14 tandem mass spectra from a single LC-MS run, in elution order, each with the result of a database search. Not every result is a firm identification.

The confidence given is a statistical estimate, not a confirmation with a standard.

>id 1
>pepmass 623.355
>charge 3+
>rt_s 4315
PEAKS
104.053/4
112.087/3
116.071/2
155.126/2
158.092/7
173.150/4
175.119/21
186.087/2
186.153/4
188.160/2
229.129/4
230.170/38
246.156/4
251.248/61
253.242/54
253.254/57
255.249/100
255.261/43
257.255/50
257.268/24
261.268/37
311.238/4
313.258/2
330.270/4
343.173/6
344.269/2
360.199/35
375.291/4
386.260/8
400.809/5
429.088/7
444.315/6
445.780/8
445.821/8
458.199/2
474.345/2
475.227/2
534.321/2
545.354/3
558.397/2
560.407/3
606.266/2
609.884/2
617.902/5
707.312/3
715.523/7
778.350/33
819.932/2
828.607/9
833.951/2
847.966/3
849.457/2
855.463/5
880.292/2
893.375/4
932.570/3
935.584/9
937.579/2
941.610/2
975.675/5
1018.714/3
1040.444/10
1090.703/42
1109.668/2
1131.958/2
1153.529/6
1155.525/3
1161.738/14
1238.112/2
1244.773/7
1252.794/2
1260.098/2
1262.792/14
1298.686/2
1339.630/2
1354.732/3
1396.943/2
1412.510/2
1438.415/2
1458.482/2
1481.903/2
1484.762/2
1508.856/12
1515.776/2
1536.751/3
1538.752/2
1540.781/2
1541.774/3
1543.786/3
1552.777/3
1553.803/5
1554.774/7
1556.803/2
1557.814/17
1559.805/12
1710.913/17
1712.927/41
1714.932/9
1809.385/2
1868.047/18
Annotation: immonium M = 104.05, immonium R-NH3 = 112.09, y(1)-NH3 = 158.09, y(1) = 175.12, y(2)-NH3 = 229.13, cleaved tag = 230.17, y(2) = 246.16, a(1) = 330.27, y(3)-NH3 = 343.17, y(3) = 360.20, y(4)-NH3 = 458.20, y(4) = 475.23, y(5) = 606.27, y(6) = 707.31, b(2) = 715.52, y(7) = 778.35, b(3) = 828.61, y(8) = 893.38, b(4) = 975.68, y(9) = 1040.44, b(5) = 1090.70, y(10) = 1153.53, b(6) = 1161.74, b(7)-H2O = 1244.77, b(7) = 1262.79, b(9) = 1508.86, p = 1868.05
Assignment: K[TMT6plex]K[TMT6plex]IFDATMDNAR (confidence 95%)
Calculated mass: 1867.0391 Da
Cleavages seen: 10 of 11
Taxon: Cyprinodon variegatus

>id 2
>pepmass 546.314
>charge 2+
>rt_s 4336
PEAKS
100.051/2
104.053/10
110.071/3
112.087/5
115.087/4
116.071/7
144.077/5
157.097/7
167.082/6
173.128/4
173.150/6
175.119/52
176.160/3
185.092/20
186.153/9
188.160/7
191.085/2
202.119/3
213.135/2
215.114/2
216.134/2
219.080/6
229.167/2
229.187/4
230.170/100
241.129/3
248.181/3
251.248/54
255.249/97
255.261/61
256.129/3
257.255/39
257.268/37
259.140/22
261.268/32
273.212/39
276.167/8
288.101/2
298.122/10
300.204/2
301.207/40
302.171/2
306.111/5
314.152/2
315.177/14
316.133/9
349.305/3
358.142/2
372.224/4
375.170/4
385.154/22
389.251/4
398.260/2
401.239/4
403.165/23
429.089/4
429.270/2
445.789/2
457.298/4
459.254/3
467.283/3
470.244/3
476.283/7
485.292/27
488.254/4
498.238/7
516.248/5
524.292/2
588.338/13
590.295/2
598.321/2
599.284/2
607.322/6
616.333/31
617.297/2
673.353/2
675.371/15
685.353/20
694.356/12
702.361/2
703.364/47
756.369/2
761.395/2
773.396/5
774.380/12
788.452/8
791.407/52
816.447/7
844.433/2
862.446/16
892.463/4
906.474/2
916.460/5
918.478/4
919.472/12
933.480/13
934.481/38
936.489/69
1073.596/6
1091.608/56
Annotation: immonium M = 104.05, immonium R-NH3 = 112.09, y(1) = 175.12, cleaved tag = 230.17, y(2)-NH3 = 259.14, a(1) = 273.21, y(2) = 276.17, int SMS-H2O = 288.10, int PSM-H2O = 298.12, b(1) = 301.21, int SIT = 302.17, int SMS = 306.11, int PSM = 316.13, y(3)-NH3 = 372.22, y(3) = 389.25, b(2) = 398.26, int PSMS = 403.17, a(3) = 457.30, y(4)-NH3 = 459.25, b(3)-H2O = 467.28, y(4) = 476.28, b(3) = 485.29, int PSMSI = 516.25, a(4) = 588.34, y(5)-NH3 = 590.30, b(4)-H2O = 598.32, y(5) = 607.32, b(4) = 616.33, int PSMSIT = 617.30, a(5) = 675.37, b(5)-H2O = 685.35, y(6) = 694.36, b(5) = 703.36, y(7)-H2O = 773.40, y(7)-NH3 = 774.38, a(6) = 788.45, y(7) = 791.41, b(6) = 816.45, p = 1091.61
Assignment: [TMT6plex]-APSMSITR (confidence 90%)
Calculated mass: 1090.6008 Da
Cleavages seen: 7 of 7
Taxon: Cyprinodon variegatus

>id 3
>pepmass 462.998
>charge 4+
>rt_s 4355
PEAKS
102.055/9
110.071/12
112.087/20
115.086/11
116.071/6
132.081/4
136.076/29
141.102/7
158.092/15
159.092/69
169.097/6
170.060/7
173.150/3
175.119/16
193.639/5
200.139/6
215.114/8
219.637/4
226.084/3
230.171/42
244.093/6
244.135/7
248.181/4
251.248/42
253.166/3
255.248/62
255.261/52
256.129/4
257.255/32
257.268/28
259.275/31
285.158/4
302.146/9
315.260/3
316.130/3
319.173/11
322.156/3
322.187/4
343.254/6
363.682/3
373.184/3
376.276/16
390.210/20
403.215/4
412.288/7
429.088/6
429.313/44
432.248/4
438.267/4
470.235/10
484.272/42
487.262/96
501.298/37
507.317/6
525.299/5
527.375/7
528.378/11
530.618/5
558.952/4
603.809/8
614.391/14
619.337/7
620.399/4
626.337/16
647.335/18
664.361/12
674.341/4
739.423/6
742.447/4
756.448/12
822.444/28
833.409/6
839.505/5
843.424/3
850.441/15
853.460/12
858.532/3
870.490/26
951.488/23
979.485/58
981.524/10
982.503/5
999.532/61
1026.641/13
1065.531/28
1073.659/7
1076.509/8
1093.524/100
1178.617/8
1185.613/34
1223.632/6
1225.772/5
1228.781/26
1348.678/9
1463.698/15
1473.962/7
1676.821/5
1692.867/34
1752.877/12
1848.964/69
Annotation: immonium E = 102.06, immonium R-NH3 = 112.09, immonium Y = 136.08, int PA-CO = 141.10, y(1)-NH3 = 158.09, immonium W = 159.09, int PA = 169.10, y(1) = 175.12, b(1)++ = 193.64, y(2)-NH3 = 215.11, int EN-H2O = 226.08, cleaved tag = 230.17, int EN = 244.09, y(5)++ = 244.14, int PAS = 256.13, y(3)-NH3 = 302.15, int WE = 316.13, y(3) = 319.17, y(6)++ = 322.19, y(4)-NH3 = 373.18, y(4) = 390.21, y(5)-NH3 = 470.24, b(2)-NH3 = 484.27, y(5) = 487.26, b(2) = 501.30, b(12)+++ = 558.95, b(7)++ = 603.81, y(6)-NH3 = 626.34, b(3)-NH3 = 647.34, b(3) = 664.36, y(7)-NH3 = 739.42, y(7) = 756.45, a(4) = 822.44, b(4)-NH3 = 833.41, b(4) = 850.44, y(8)-NH3 = 853.46, y(8) = 870.49, a(5) = 951.49, b(5) = 979.49, y(9)-H2O = 981.52, y(9)-NH3 = 982.50, y(9) = 999.53, a(6) = 1065.53, b(6)-NH3 = 1076.51, b(6) = 1093.52, y(10) = 1185.61, y(11) = 1348.68, y(12) = 1463.70, p = 1848.96
Assignment: [TMT6plex]-RDYWENIRPASGR (confidence 99%)
Calculated mass: 1847.9594 Da
Cleavages seen: 11 of 12

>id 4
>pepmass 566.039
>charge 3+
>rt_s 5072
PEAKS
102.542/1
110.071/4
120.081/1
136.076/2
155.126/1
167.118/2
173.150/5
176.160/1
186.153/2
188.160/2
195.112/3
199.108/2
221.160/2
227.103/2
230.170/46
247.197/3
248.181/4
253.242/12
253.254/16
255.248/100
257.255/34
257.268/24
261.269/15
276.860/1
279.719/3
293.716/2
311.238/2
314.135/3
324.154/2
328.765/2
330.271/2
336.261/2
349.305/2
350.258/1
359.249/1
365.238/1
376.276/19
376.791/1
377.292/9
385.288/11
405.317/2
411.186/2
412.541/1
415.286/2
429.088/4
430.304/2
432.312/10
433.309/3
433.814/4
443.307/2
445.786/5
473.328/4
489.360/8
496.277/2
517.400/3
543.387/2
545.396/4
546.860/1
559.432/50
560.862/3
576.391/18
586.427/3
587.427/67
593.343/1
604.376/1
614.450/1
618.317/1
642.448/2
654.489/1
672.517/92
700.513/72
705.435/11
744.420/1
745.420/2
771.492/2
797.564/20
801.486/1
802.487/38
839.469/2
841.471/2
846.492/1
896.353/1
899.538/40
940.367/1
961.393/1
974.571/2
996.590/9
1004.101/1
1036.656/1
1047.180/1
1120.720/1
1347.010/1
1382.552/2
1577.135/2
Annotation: int PP-CO = 167.12, int PP = 195.11, int PE-CO = 199.11, int PE = 227.10, cleaved tag = 230.17, int PES = 314.14, int PPE = 324.15, y(1)-NH3 = 359.25, y(1) = 376.28, int PPES = 411.19, y(2) = 489.36, a(1) = 559.43, b(6)++ = 560.86, y(3) = 576.39, b(1) = 587.43, b(7)++ = 604.38, a(2) = 672.52, b(2) = 700.51, y(4) = 705.44, b(3) = 797.56, y(5) = 802.49, y(6) = 899.54, y(7) = 996.59, b(6) = 1120.72
Assignment: [TMT6plex]-K[TMT6plex]LPPPESIK[TMT6plex] (confidence 99%)
Calculated mass: 1695.0903 Da
Cleavages seen: 8 of 8
Taxon: Cyprinodon variegatus

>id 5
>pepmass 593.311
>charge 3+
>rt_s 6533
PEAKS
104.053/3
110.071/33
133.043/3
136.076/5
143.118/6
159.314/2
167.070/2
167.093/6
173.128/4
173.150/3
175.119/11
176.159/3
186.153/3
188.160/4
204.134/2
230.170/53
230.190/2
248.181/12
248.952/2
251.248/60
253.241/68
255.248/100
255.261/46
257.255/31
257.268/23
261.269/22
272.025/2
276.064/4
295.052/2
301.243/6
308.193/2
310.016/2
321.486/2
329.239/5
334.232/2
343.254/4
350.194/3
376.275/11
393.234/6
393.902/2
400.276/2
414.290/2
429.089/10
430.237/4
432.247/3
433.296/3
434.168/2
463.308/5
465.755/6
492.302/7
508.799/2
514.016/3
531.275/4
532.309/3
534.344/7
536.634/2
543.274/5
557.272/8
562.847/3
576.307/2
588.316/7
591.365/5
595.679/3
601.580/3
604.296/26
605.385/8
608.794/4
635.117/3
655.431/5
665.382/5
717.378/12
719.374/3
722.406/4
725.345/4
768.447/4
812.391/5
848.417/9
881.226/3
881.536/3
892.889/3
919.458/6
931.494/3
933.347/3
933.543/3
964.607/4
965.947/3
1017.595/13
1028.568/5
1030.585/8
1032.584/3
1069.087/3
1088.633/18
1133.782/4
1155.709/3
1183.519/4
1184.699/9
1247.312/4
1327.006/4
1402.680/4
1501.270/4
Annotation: immonium M = 104.05, immonium H = 110.07, immonium C(cam) = 133.04, cleaved tag = 230.17, a(1) = 301.24, b(1) = 329.24, y(1) = 376.28, y(5)++ = 430.24, y(2) = 463.31, y(6)++ = 465.76, y(7)++ = 531.28, y(3) = 534.34, b(7)++ = 557.27, b(3) = 604.30, y(4) = 665.38, b(4) = 717.38, y(10)++ = 725.35, b(5) = 848.42, b(6) = 919.46
Assignment: [TMT6plex]-VC[Carbamidomethyl]DLMAH[Carbamidomethyl]MASK[TMT6plex] (confidence 75%); anything else (confidence 25%)

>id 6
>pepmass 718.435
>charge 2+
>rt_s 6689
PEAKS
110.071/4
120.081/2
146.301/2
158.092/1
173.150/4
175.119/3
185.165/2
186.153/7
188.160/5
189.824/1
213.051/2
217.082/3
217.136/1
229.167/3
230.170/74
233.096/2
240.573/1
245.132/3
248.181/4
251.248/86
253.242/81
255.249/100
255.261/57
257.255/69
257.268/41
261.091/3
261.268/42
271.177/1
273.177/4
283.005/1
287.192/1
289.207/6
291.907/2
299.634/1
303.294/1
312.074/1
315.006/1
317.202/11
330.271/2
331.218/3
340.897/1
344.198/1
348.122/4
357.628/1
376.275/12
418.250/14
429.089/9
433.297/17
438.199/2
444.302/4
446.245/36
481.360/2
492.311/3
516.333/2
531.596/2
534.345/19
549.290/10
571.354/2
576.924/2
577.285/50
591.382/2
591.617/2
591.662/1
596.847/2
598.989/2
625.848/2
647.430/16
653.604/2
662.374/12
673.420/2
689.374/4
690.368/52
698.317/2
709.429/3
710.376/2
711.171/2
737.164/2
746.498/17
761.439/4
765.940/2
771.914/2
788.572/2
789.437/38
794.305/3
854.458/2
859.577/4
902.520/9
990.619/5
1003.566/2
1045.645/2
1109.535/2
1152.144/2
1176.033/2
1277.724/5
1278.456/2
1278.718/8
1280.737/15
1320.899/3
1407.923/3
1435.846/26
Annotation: cleaved tag = 230.17, a(1) = 289.21, b(1) = 317.20, int MIV = 344.20, y(1) = 376.28, a(2) = 418.25, y(2) = 433.30, b(2) = 446.25, y(3)-H2O = 516.33, y(3) = 534.35, a(3) = 549.29, b(3) = 577.29, y(4) = 647.43, a(4) = 662.37, b(4) = 690.37, p-H2O++ = 709.43, y(5) = 746.50, a(5) = 761.44, b(5) = 789.44, y(6) = 859.58, b(6) = 902.52, y(7) = 990.62, b(7) = 1003.57
Assignment: [TMT6plex]-SEMIVITGK[TMT6plex] (confidence 99%)
Calculated mass: 1434.8522 Da
Cleavages seen: 8 of 8
Taxon: Cyprinodon variegatus

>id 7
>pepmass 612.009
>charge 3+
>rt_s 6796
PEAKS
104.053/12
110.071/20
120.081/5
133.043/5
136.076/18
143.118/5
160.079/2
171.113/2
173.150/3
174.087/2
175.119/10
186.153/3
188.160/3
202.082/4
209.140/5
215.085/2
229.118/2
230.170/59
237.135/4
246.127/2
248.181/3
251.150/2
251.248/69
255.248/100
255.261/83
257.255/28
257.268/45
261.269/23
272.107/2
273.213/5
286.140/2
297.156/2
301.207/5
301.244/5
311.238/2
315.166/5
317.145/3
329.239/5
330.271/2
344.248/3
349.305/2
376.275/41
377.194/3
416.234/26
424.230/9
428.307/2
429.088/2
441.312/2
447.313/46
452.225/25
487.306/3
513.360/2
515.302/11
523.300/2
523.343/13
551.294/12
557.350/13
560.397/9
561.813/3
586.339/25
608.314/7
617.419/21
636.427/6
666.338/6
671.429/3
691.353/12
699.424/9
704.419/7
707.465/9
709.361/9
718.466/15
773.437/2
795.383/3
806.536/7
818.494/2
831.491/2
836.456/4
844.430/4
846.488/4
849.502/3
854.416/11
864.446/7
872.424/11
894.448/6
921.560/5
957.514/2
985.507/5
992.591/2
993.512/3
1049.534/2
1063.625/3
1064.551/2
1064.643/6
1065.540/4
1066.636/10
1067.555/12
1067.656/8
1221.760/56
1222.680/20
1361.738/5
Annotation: immonium M = 104.05, immonium H = 110.07, immonium Y = 136.08, a(2) = 174.09, b(2) = 202.08, cleaved tag = 230.17, b(3)-H2O = 297.16, b(3) = 315.17, y(1) = 376.28, a(4) = 424.23, y(2) = 447.31, b(4) = 452.23, a(5) = 523.30, b(5) = 551.29, y(3) = 560.40, b(6) = 608.31, y(4) = 617.42, b(7)-H2O = 691.35, b(7) = 709.36, y(5) = 718.47, y(6)-H2O = 831.49, a(8) = 844.43, y(6) = 849.50, b(8)-H2O = 854.42, b(8) = 872.42, a(9) = 957.51, b(9) = 985.51
Assignment: NSLHVGTYLMTGLAK[TMT6plex] (confidence 99%)
Calculated mass: 1833.0021 Da
Cleavages seen: 13 of 14

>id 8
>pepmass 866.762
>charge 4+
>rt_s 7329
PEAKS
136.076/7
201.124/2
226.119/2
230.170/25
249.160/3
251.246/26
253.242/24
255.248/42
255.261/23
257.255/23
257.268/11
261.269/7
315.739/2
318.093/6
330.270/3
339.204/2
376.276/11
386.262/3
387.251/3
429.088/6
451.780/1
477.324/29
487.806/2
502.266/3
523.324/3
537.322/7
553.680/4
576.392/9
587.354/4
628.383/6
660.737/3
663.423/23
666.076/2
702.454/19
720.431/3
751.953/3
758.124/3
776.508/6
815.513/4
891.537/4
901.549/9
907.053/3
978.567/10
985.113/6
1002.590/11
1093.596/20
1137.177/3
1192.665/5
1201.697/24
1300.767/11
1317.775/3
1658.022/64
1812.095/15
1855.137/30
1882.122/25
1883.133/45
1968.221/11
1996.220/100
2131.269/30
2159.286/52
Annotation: immonium Y = 136.08, int LS = 201.12, int PGA = 226.12, cleaved tag = 230.17, int N[Deamidated]SD = 318.09, int PGAL = 339.20, y(1) = 376.28, b(3)++ = 387.25, y(2) = 477.32, int PGALY = 502.27, b(6)++ = 537.32, y(3) = 576.39, b(12)+++ = 628.38, y(4) = 663.42, b(13)+++ = 666.08, b(2) = 702.45, b(14)+++ = 720.43, b(15)+++ = 758.12, y(5) = 776.51, y(6) = 891.54, b(4) = 901.55, y(7) = 978.57, b(5) = 1002.59, y(8) = 1093.60, y(9) = 1192.67, b(7) = 1201.70, b(8) = 1300.77, b(9) = 1658.02, b(11) = 1812.10, a(12) = 1855.14, b(12) = 1883.13, a(13) = 1968.22, b(13) = 1996.22, b(14) = 2159.29
Assignment: [TMT6plex]-K[TMT6plex]DAQTAQVK[TMT6plex]PGALYLVN[Deamidated]SDLSVTK[TMT6plex] (confidence 90%)
Calculated mass: 3463.0109 Da
Cleavages seen: 21 of 23

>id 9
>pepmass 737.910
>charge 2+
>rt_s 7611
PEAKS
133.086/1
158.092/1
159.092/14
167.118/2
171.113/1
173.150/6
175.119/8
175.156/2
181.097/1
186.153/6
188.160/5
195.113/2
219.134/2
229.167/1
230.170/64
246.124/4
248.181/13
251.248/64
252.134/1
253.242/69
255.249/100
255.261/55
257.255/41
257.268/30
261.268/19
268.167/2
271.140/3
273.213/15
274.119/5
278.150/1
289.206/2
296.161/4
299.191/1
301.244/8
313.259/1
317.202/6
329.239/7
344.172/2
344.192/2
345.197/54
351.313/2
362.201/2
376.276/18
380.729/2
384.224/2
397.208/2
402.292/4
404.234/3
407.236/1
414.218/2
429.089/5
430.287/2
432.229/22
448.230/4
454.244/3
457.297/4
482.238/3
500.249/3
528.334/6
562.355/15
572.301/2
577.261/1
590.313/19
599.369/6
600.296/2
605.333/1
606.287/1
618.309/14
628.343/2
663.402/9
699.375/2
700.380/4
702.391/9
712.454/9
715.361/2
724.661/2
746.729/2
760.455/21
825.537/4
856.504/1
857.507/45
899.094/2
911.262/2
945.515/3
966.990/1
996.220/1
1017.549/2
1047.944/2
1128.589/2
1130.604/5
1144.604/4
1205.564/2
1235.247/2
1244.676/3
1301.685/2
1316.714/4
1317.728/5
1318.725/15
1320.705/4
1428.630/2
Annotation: immonium W = 159.09, cleaved tag = 230.17, int PPT-H2O = 278.15, int PPT = 296.16, a(1) = 317.20, b(1) = 345.20, y(1) = 376.28, y(4)++ = 380.73, a(2) = 404.23, b(2)-H2O = 414.22, b(2) = 432.23, int WPPT = 482.24, y(2) = 562.36, a(3) = 590.31, b(3)-H2O = 600.30, b(3) = 618.31, y(3) = 663.40, b(4) = 715.36, y(4) = 760.46, y(5) = 857.51
Assignment: [TMT6plex]-N[Deamidated]SWPPTWK[TMT6plex] (confidence 99%)
Calculated mass: 1473.8022 Da
Cleavages seen: 7 of 7
Taxon: Cyprinodon variegatus

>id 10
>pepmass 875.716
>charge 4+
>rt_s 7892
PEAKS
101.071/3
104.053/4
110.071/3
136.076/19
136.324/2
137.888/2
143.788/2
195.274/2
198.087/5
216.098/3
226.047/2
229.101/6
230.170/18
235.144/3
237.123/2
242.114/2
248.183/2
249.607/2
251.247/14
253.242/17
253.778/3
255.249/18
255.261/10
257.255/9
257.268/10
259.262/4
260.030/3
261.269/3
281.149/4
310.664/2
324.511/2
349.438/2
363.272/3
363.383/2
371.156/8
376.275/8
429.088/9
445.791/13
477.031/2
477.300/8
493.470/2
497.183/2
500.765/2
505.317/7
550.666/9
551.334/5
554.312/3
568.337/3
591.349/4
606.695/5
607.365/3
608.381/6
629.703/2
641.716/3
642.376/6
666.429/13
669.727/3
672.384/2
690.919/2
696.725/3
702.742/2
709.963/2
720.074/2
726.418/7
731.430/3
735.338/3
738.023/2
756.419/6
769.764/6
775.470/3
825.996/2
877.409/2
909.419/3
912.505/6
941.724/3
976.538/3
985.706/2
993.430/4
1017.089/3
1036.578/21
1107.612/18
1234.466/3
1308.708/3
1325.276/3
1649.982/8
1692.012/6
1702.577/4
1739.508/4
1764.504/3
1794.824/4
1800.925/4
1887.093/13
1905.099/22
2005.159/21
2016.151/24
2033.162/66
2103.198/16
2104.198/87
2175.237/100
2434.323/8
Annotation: immonium Q = 101.07, immonium M = 104.05, immonium Y = 136.08, int SQ-H2O = 198.09, int SQ = 216.10, cleaved tag = 230.17, y(2) = 281.15, b(9)+++ = 550.67, b(11)+++ = 606.70, b(6)++ = 690.92, b(13)++ = 1017.09, b(9) = 1649.98, b(12)-H2O = 1887.09, b(12) = 1905.10, a(13) = 2005.16, b(13)-NH3 = 2016.15, b(13) = 2033.16, b(14) = 2104.20, b(15) = 2175.24, b(17) = 2434.32
Assignment: [TMT6plex]-SK[TMT6plex]GEYK[TMT6plex]PATPASQAAMQSLYTASYVY (confidence 60%); anything else (confidence 40%)

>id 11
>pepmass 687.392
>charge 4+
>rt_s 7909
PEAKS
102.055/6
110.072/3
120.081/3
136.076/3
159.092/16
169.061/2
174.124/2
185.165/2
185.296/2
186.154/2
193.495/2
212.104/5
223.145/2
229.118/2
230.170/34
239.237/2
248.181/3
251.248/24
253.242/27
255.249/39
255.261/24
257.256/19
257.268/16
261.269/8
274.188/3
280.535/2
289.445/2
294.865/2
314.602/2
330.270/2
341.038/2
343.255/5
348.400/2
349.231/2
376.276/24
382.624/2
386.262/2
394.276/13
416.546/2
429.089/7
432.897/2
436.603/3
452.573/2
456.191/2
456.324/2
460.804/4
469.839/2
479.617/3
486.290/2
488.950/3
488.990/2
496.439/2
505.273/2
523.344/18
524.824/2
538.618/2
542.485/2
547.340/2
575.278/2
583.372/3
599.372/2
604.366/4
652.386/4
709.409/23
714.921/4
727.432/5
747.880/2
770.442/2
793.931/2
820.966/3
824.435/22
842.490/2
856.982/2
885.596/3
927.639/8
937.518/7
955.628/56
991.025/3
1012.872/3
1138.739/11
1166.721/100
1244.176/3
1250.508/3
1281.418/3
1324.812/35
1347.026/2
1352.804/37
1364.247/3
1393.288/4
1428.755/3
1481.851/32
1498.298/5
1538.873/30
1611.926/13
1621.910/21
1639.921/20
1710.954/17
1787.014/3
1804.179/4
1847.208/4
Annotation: immonium E = 102.06, immonium F = 120.08, immonium W = 159.09, int PN = 212.10, int IN[Deamidated] = 229.12, cleaved tag = 230.17, b(1) = 343.26, y(1) = 376.28, b(3)++ = 394.28, y(2) = 523.34, y(3) = 652.39, y(4) = 709.41, y(5) = 824.44, a(5) = 927.64, y(6) = 937.52, b(5) = 955.63, a(7) = 1138.74, b(7) = 1166.72, a(8) = 1324.81, b(8) = 1352.80, b(9) = 1481.85, b(10) = 1538.87, a(11) = 1611.93, b(11)-H2O = 1621.91, b(11) = 1639.92, b(12) = 1710.95
Assignment: [TMT6plex]-ISK[TMT6plex]PAPNWEGTAVIN[Deamidated]GEFK[TMT6plex] (confidence 90%)
Calculated mass: 2745.5310 Da
Cleavages seen: 15 of 18
Taxon: Cyprinodon variegatus

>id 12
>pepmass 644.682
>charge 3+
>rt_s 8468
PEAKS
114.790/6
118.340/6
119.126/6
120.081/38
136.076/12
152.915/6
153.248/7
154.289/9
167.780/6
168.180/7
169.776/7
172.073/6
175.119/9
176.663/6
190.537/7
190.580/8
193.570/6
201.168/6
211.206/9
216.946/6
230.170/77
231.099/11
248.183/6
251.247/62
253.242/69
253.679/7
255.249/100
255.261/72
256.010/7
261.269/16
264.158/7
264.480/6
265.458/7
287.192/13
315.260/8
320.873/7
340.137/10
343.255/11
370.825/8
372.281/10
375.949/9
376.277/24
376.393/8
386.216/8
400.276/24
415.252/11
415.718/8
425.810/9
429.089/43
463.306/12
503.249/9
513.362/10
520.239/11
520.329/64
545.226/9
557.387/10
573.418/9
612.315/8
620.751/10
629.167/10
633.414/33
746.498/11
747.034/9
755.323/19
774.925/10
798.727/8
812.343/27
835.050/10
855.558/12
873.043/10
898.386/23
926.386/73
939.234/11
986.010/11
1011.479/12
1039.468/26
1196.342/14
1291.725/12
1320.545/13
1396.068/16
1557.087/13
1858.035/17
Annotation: immonium F = 120.08, immonium Y = 136.08, cleaved tag = 230.17, y(1) = 376.28, y(2) = 463.31, y(3) = 520.33, y(4) = 633.41, y(5) = 746.50, b(4) = 755.32, b(5) = 812.34, a(6) = 898.39, b(6) = 926.39, a(7) = 1011.48, b(7) = 1039.47
Assignment: [TMT6plex]-YSC[Carbamidomethyl]N[Deamidated]GNLFLIGSK[TMT6plex] (confidence 98%)
Calculated mass: 1931.0228 Da
Cleavages seen: 9 of 12

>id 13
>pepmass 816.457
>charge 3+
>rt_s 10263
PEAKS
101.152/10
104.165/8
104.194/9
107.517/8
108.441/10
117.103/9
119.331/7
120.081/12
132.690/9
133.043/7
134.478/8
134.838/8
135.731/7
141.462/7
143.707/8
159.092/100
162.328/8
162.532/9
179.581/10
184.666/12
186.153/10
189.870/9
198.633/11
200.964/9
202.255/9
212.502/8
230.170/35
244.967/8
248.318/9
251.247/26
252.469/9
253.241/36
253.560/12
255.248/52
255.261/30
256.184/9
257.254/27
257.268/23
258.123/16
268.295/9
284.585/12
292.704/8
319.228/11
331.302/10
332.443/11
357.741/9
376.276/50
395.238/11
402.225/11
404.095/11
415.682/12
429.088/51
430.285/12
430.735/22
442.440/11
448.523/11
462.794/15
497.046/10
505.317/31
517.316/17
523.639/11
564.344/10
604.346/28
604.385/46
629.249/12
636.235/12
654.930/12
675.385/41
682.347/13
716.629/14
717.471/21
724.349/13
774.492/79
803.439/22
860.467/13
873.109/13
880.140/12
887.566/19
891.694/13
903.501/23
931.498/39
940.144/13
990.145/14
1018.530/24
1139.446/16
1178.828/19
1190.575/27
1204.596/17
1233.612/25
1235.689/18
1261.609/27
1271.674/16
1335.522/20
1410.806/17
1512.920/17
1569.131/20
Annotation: immonium W = 159.09, cleaved tag = 230.17, y(1) = 376.28, b(2) = 430.29, y(2) = 505.32, b(3) = 517.32, b(4) = 604.35, y(3) = 604.39, b(5) = 675.39, y(4) = 717.47, y(5) = 774.49, b(6) = 803.44, b(7) = 860.47, y(6) = 887.57, a(8) = 903.50, b(8) = 931.50, b(9) = 1018.53, b(11) = 1190.58, b(12) = 1261.61
Assignment: [TMT6plex]-SLSSAQGASN[Deamidated]GAWIIGIVEK[TMT6plex] (confidence 90%)
Calculated mass: 2446.3473 Da
Cleavages seen: 16 of 19
Taxon: Cyprinodon variegatus

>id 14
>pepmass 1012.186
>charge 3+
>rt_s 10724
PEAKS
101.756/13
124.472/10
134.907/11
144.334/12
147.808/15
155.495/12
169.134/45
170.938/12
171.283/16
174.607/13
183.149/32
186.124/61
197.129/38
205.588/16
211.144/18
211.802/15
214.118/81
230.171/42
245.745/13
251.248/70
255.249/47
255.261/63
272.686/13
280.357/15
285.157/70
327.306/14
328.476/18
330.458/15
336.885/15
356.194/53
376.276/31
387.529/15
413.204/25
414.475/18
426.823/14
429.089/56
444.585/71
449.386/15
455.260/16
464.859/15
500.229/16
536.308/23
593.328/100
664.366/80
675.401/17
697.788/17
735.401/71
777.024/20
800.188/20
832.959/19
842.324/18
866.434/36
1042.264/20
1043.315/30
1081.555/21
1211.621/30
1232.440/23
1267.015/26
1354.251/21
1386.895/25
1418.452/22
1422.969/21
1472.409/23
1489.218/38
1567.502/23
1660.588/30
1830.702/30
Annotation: a(2) = 186.12, b(2) = 214.12, cleaved tag = 230.17, b(3) = 285.16, b(4) = 356.19, y(1) = 376.28, int PISD = 413.20, b(5) = 455.26, y(2) = 536.31, y(3) = 593.33, y(4) = 664.37, y(5) = 735.40, y(6) = 866.43, b(12)-H2O = 1081.56
Assignment: NVAAVGGNIMTASPISDLNPVFMAAGC[Carbamidomethyl]K[TMT6plex] (confidence 90%)
Calculated mass: 3033.5289 Da
Cleavages seen: 10 of 27
Taxon: Cyprinodon variegatus

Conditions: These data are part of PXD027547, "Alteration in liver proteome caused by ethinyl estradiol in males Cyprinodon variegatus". Taxonomy: Cyprinodon variegatus. Proteins were digested with trypsin. What were the spectra measured on? LTQ Orbitrap Elite.